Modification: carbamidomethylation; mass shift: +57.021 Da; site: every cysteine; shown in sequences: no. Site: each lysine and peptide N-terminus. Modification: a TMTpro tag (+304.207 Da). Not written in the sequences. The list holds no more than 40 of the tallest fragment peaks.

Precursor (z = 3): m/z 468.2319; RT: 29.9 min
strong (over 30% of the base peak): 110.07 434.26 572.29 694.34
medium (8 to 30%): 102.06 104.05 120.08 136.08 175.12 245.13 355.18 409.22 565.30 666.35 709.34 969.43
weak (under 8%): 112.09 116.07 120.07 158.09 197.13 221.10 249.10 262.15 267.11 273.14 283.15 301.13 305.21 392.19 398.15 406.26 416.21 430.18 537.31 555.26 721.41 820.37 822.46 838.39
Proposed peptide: EMEHYFSR (prob. 99%)
Modifications: only the fixed ones; Precursor mass error: +4.8 ppm; Matched intensity: 91%; Backbone bonds with an ion: 7 of 7; Taxon: Mus musculus; Precursor neutral mass: 1401.674 Da; Residues whose order the peaks leave open: none
Peaks accounted for:
  110.07 immonium H
  572.29 y4
  434.26 b1
  694.34 b3
  409.22 y3
  565.30 b2
  175.12 y1
  709.34 y5
  120.08 immonium F
  136.08 immonium Y
  102.06 immonium E
  666.35 a3
  245.13 y2-NH3
  969.43 y7
  104.05 immonium M
  355.18 y5^2
  838.39 y6
  158.09 y1-NH3
  301.13 internal HY
  262.15 y2
  273.14 internal HY-CO
  416.21 b4^2
  406.26 a1
  555.26 y4-NH3
  267.11 internal EH
  392.19 y3-NH3
  112.09 immonium R-NH3
  249.10 internal EH-H2O
  398.15 internal MEH
  305.21 whole tag

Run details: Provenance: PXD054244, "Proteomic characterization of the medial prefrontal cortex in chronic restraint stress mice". Material from Mus musculus was analysed. Experimental condition: material: medial prefrontal cortex. The proteins were cleaved with trypsin. Which instrument? Orbitrap Fusion Lumos.